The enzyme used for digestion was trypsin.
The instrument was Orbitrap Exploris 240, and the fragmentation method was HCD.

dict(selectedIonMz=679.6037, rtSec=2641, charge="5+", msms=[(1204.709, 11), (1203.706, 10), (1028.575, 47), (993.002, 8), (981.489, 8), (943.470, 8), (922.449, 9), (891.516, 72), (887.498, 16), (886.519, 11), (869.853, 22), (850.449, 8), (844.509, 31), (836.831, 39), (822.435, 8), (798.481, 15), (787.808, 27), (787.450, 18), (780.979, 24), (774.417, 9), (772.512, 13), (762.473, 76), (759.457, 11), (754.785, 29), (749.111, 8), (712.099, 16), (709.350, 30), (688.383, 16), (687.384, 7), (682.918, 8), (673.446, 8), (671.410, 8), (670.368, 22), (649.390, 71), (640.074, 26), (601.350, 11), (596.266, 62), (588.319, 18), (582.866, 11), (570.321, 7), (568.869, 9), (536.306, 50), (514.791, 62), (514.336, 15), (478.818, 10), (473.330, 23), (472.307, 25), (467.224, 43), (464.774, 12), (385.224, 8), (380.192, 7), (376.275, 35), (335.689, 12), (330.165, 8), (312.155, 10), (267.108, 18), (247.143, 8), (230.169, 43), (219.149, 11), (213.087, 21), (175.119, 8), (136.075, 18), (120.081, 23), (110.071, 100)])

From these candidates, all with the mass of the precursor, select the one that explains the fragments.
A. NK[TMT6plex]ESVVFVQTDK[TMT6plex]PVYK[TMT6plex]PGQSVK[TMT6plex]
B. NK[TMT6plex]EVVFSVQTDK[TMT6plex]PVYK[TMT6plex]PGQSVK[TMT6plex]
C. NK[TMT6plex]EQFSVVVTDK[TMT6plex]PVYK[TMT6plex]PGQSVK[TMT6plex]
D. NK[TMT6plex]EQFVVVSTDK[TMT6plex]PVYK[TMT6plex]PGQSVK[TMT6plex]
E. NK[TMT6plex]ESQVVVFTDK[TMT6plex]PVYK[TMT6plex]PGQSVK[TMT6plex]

A. b and y ions matched in the spectrum: 15 for A, 10 for B, 8 for C, 8 for D and 9 for E.

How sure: 99%
Fragment matches: y1 = 376.275, y6 = 844.509, y8²⁺ = 682.918, y10²⁺ = 780.979, y11³⁺ = 640.074, y13³⁺ = 712.099, y14³⁺ = 754.785, y15³⁺ = 787.808, y16³⁺ = 836.831, y17³⁺ = 869.853, b2 = 472.307, b3 = 601.350, b4 = 688.383, b5 = 787.450, b6 = 886.519, b4-H2O = 670.368, b4-H2O²⁺ = 335.689, b5-H2O²⁺ = 385.224, a5 = 759.457, immonium F = 120.081, immonium Y = 136.075, tag ion = 230.169